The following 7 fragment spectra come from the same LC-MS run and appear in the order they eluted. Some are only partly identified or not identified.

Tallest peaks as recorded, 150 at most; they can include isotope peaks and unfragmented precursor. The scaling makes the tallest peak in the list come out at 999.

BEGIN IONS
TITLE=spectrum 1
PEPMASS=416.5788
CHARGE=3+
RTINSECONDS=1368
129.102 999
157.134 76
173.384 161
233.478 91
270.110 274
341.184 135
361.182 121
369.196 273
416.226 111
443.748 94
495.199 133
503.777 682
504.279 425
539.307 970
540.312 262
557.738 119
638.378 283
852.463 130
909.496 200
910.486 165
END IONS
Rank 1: LKPGDVVGLGHR
Conf.: 0.99
Could also be: none in contention
Monoisotopic mass: 1246.7146 Da
Protein: Flagellar motor switch protein FliM (fliM, A0A0D8FTI5)
Neutral mass: 1246.715 Da
Ion assignments: 270.110 (int PGD), 369.196 (y3), 503.777 (y10^2), 504.279 (y10^2 iso1), 539.307 (y5), 540.312 (y5 iso1), 638.378 (y6), 852.463 (y8), 909.496 (y9)

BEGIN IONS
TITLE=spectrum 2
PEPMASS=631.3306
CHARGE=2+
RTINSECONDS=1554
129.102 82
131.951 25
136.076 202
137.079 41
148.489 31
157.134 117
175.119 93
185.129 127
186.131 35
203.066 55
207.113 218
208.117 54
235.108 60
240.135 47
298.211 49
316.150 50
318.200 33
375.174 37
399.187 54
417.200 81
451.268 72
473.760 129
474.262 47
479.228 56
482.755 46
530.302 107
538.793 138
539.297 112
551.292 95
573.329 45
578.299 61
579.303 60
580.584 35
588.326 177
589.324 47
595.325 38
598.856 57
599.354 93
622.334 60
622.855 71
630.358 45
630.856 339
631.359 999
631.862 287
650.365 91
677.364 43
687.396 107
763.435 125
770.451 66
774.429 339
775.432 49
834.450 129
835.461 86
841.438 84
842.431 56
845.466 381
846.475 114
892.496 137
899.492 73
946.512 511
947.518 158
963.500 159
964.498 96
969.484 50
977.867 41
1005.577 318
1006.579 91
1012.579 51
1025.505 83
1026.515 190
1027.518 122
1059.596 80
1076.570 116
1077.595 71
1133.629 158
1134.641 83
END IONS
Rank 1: SDITASVHYLR
Conf.: 0.99
Could also be: none in contention
Monoisotopic mass: 1260.6463 Da
Protein: DUF3501 family protein (FEAC_15370, A0A0D8FU05)
Neutral mass: 1260.647 Da
Ion assignments: 136.076 (imm(Y)), 137.079 (imm(Y) iso1), 175.119 (y1), 203.066 (b2), 316.150 (b3), 399.187 (b4-H2O), 417.200 (b4), 451.268 (y3), 473.760 (y8^2), 474.262 (y8^2 iso1), 530.302 (y9^2), 588.326 (y4), 687.396 (y5), 774.429 (y6), 775.432 (y6 iso1), 845.466 (y7), 846.475 (y7 iso1), 946.512 (y8), 947.518 (y8 iso1), 1059.596 (y9)
Probably mixed in: AYGGAYVVMNSK (2+, m/z 630.31): 235.108 (b2), 479.228 (y4), 578.299 (y5), 677.364 (y6), 1025.505 (y10)

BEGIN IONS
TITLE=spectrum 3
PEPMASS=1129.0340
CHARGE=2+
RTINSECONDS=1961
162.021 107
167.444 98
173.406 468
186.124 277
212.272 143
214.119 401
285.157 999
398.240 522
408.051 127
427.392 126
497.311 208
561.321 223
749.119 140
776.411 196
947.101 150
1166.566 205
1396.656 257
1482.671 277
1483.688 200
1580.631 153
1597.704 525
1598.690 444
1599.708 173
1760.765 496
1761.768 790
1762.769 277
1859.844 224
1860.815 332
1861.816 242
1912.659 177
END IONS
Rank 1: NVAIVYDSNDFDQSQAETLK
Conf.: 0.90
Could also be: none in contention
Monoisotopic mass: 2256.0546 Da
Protein: Leucine-specific-binding protein (livK, A0A0D8FQH3)
Neutral mass: 2256.053 Da
Ion assignments: 186.124 (a2), 214.119 (b2), 285.157 (b3), 398.240 (b4), 497.311 (b5), 561.321 (y5), 776.411 (y7), 1166.566 (y10), 1482.671 (y13), 1597.704 (y14), 1760.765 (y15), 1761.768 (y15 iso1), 1762.769 (y15 iso2), 1859.844 (y16)

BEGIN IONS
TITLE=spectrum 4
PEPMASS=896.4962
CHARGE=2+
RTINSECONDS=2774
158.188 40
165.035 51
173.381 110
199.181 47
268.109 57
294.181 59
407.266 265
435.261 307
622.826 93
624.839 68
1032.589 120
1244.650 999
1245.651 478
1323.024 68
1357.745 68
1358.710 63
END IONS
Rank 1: (-17.03)-QPIILPDGVTVTIEGTR
Conf.: 0.60
Could also be: none in contention
Neutral mass: 1790.978 Da
Ion assignments: 294.181 (a3), 407.266 (a4), 435.261 (b4), 622.826 (y12^2), 1244.650 (y12), 1245.651 (y12 iso1), 1357.745 (y13)

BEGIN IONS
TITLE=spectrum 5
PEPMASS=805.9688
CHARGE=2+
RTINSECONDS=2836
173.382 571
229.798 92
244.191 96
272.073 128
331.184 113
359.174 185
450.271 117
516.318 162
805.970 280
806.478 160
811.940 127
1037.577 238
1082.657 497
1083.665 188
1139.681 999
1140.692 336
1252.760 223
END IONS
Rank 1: LGGMLGPTVIGVLIDR
Conf.: 0.90
Could also be: none in contention
Monoisotopic mass: 1609.9225 Da
Protein: Major facilitator superfamily protein (FEAC_11860, A0A0D8FUV4)
Neutral mass: 1609.923 Da
Ion assignments: 359.174 (b4), 516.318 (y4), 805.970 (precursor^2), 806.478 (precursor^2 iso1), 1082.657 (y10), 1083.665 (y10 iso1), 1139.681 (y11), 1140.692 (y11 iso1), 1252.760 (y12)

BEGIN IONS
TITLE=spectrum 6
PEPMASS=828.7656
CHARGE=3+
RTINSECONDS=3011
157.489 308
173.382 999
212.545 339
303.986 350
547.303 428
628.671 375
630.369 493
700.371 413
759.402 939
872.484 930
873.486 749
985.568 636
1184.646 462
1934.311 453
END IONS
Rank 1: LESVDGVVDEGSIQALIEVIDQR
Conf.: 0.60
Could also be: none in contention
Neutral mass: 2483.275 Da
Ion assignments: 759.402 (y6), 872.484 (y7), 873.486 (y7 iso1), 985.568 (y8), 1184.646 (y10)

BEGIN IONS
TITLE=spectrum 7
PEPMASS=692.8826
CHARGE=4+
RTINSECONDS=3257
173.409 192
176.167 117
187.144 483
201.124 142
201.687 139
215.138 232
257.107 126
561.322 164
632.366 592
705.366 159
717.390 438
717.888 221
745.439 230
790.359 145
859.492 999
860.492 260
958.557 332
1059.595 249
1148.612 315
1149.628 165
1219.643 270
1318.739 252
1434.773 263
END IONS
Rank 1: TLAAEVIAHELGLDLYTVNLATVVDK
Conf.: 0.90
Could also be: none in contention
Monoisotopic mass: 2767.5008 Da
Protein: ATP-dependent zinc metalloprotease FtsH (ftsH2, A0A0D8FQF6)
Neutral mass: 2767.501 Da
Ion assignments: 187.144 (a2), 201.124 (int TV), 215.138 (b2), 561.322 (y5), 632.366 (y6), 717.390 (b14^2), 717.888 (b14^2 iso1), 745.439 (y7), 859.492 (y8), 860.492 (y8 iso1), 958.557 (y9), 1059.595 (y10), 1148.612 (b11), 1318.739 (b13)

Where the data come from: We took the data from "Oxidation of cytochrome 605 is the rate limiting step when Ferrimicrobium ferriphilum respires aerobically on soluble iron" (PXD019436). The sample was obtained from Ferrimicrobium acidiphilum DSM 19497. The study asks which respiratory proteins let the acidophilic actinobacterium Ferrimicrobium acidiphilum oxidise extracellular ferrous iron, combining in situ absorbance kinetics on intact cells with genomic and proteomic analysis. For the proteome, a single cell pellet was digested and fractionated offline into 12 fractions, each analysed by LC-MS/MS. Sample details: strain: DSM 19497; material: cells. Enzyme: trypsin. Measured on Orbitrap Fusion (HCD).